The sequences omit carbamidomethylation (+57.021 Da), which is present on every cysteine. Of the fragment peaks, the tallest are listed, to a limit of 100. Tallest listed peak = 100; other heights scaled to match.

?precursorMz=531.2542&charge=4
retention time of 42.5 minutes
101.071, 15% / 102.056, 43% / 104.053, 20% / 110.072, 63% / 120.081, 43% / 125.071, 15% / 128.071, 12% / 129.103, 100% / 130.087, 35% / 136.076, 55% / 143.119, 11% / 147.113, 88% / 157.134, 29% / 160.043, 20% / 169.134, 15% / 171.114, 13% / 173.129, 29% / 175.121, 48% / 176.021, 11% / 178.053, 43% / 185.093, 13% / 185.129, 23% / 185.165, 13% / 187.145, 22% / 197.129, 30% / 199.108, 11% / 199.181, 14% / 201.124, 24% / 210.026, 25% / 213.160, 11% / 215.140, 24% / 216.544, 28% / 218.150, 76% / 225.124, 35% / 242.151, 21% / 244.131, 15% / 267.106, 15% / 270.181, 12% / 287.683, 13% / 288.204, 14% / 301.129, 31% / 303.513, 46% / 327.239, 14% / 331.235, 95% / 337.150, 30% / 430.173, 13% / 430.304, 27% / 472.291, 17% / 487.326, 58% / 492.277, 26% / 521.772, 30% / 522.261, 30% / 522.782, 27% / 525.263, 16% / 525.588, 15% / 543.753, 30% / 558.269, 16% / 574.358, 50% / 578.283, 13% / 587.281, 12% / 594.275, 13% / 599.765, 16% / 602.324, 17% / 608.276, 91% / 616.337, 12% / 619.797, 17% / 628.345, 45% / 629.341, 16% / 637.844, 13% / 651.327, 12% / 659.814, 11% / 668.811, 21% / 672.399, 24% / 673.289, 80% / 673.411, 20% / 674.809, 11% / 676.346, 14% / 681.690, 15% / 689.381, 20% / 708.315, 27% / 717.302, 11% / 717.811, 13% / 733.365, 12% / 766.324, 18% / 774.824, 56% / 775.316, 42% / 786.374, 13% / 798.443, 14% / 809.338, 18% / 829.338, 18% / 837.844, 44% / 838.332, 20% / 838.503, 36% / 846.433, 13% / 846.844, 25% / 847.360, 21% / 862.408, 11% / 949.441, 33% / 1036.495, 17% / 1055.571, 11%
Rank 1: TREGNDLYHEMSDSGVIAK
Match confidence: 99%
Mods: none; Monoisotopic mass: 2120.9797 Da; Precursor error: +3.8 ppm; Share of listed intensity explained: 56%; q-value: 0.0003; Neutral mass: 2120.988 Da
Peak identities:
imm E 102.056
imm M 104.053
imm H 110.072
y1-H2O 129.103
y1-NH3 130.087
imm Y 136.076
y1 147.113
IA-CO internal 157.134
IA internal 185.129
VI-CO internal 185.165
y2-NH3 201.124
VI internal 213.160
y2 218.150
SGV internal 244.131
GVI internal 270.181
y6 2+ 287.683
YH internal 301.129
y3 331.235
b6 2+ 337.150
YHE internal 430.173
y4 430.304
y5 487.326
b9 2+ 543.753
b5 558.269
y6 574.358
y11-H2O 2+ 578.283
y11 2+ 587.281
b10-NH3 2+ 599.765
b10 2+ 608.276
y12-H2O 2+ 659.814
y12 2+ 668.811
b6 673.289
y7 689.381
b12-H2O 2+ 708.315
b12 2+ 717.302
b13 2+ 774.824
b7 786.374
b14-H2O 2+ 809.338
b15-H2O 2+ 837.844
b15-NH3 2+ 838.332
b15 2+ 846.844
b8 949.441
y10 1036.495

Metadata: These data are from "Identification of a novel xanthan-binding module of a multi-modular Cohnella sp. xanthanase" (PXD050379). Source organism: Cohnella sp. Experimental condition: strain: 56 VKM B-36720; genome: JAZDQE000000000; material: culture supernatant (secretome); extract: in-gel tryptic digest. enzyme=trypsin. Note that the data were acquired on Q Exactive HF with HCD fragmentation.